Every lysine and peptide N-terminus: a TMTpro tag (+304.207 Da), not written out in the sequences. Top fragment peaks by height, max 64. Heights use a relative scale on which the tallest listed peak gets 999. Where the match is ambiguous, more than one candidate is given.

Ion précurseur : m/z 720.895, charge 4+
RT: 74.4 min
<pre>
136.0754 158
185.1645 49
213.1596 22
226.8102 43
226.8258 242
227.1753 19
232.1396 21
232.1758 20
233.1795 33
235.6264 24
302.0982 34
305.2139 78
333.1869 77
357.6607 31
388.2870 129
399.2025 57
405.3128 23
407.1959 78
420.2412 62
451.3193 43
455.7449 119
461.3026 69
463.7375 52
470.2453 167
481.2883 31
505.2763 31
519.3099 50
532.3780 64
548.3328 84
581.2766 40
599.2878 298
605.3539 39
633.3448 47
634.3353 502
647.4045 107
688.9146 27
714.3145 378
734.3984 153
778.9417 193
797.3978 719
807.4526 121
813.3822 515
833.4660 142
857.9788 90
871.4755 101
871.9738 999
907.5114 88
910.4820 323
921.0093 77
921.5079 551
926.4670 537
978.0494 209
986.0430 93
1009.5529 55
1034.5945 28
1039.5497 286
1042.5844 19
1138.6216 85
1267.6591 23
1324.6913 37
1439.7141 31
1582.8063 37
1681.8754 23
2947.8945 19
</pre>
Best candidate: DVDYIVKDGEVIIVDEHTGR
Reliability: confident
Next best: none in contention
Mods: only the fixed ones | Monoisotopic mass: 2879.5526 Da | Matched intensity: 83% | Cleavages seen: 18 of 19 | Residues the ladder does not order: G19-R20
Interpreted peaks:
871.9738 b10^2+
797.3978 b4
921.5079 b11^2+
926.4670 y8
813.3822 y7
634.3353 b3
714.3145 y6
910.4820 b5
599.2878 y5
1039.5497 y9
978.0494 b12^2+
778.9417 b8^2+
470.2453 y4
136.0754 imm. Y
734.3984 internal KDGE
807.4526 b9^2+
647.4045 internal VKD
986.0430 y15^2+
1138.6216 y10
548.3328 internal KD
407.1959 y7^2+
305.2139 tag ion
333.1869 y3
532.3780 internal VK
420.2412 b1
1009.5529 b6
463.7375 y8^2+
519.3099 b2
185.1645 internal IV-CO
581.2766 y5-H2O
605.3539 internal KDG
1324.6913 y12
302.0982 internal DGE
357.6607 y6^2+
1439.7141 y13
1034.5945 b13^2+
235.6264 y4^2+
1267.6591 y11
213.1596 internal IV
232.1396 y2
1042.5844 y16^2+
227.1753 internal II

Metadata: Digestion enzyme: trypsin. MS instrument: Orbitrap Fusion Lumos.